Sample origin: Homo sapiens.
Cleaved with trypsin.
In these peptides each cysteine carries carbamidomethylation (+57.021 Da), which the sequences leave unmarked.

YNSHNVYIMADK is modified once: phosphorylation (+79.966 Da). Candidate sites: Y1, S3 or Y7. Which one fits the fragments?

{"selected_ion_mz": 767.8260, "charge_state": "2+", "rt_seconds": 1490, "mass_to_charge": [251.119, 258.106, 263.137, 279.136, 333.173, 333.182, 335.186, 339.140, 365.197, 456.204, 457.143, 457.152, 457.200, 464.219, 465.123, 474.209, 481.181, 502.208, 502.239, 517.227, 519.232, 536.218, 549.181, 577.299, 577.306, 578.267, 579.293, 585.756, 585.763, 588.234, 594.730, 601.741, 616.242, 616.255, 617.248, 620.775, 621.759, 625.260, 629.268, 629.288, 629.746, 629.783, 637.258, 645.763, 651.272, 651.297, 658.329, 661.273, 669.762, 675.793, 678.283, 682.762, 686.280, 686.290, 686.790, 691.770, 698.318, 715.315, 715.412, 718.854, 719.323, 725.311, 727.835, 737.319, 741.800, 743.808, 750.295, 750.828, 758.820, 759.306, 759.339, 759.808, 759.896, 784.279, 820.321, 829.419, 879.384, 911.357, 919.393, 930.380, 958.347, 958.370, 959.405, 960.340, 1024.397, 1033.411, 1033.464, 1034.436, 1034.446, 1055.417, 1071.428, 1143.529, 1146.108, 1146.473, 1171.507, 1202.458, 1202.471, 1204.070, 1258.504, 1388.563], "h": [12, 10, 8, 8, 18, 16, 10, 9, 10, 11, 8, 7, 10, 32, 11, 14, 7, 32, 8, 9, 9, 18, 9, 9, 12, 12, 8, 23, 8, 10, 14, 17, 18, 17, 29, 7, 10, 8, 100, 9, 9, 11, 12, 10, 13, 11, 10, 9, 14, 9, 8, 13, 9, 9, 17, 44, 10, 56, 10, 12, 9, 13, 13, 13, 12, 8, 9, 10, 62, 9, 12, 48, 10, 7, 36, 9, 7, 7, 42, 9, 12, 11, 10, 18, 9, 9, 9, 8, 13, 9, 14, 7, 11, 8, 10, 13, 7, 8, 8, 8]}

Y7 carries the modification: YNSHNVY(ph)IMADK. Ion(s) b6 at 715.315, y6 at 820.321 and y7 at 919.393: match for Y7, no match for S3. When tested against y10++ at 629.268, b6 at 715.315 and y7 at 919.393, the placement at Y7 holds and the placement at Y1 does not.

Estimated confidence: 0.99
Labelled peaks: y10++ 629.27, precursor-H2O++ 758.82, b6 715.32, y7 919.39, y6 820.32, b4 502.21, y4 464.22, y9++ 585.76, b5 616.24, b8++ 536.22, y3 333.17, b9++ 601.74, b8 1071.43, a4 474.21, b7 958.35, b10++ 637.26, int. NSH 339.14, y5 577.30, y11++ 686.29, precursor-NH3++ 759.31, y8++ 517.23, b9 1202.47